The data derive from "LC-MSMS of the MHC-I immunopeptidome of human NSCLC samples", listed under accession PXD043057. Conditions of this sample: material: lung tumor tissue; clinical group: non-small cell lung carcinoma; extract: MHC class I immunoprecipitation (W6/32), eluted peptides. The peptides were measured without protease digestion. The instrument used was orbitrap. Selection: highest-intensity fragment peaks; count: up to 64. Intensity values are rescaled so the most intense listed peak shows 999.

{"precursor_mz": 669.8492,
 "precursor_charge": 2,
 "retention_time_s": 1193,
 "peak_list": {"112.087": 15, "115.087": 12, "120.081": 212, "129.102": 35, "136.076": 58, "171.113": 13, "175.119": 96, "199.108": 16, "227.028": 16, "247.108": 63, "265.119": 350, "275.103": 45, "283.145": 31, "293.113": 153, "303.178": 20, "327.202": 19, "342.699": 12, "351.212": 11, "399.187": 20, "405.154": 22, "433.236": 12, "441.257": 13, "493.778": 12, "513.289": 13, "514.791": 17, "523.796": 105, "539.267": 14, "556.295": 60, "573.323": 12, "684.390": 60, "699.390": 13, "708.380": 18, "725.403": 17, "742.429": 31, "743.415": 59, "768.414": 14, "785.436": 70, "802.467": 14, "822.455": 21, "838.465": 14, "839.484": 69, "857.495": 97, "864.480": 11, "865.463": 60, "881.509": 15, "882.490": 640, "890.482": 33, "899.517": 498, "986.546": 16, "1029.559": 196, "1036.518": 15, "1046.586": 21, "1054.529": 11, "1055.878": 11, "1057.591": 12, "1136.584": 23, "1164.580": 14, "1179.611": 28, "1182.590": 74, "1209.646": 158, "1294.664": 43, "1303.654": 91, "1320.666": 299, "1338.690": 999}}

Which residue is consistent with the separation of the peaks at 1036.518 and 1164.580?
Gap: 128.062 | Match: glutamine (Q) | Residue mass: 128.059

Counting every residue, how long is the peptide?
A total of 10 residues.

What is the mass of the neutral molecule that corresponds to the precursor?
1337.684 Da [(m/z − 1.00728) × 2].

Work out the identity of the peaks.
175.119 = y1, 303.178 = y2, 573.323 = y4, 351.212 = y5^2+, 802.467 = y6, 899.517 = y7, 1046.586 = y8, 523.796 = y8^2+, 1209.646 = y9, 293.113 = b2, 1036.518 = b8, 1164.580 = b9, 556.295 = y4-17, 684.390 = y5-17, 342.699 = y5-17^2+, 785.436 = y6-17, 881.509 = y7-18, 882.490 = y7-17, 441.257 = y7-18^2+, 1029.559 = y8-17, 514.791 = y8-18^2+, 275.103 = b2-18, 265.119 = a2, 1136.584 = a9, 1338.690 = p, 171.113 = internal-PT-28, 199.108 = internal-PT, 327.202 = internal-PTK, 725.403 = internal-PTKNRQ, 112.087 = imm R-17, 120.081 = imm F, 136.076 = imm Y

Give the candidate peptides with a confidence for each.
EYFPTKNRQR
Confidence in the match: 99%
Close rivals: none found

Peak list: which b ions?
b2, b8 and b9.

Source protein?
Inactive glycosyltransferase 25 family member 3 (CERCAM, Q5T4B2), residues 195 to 204.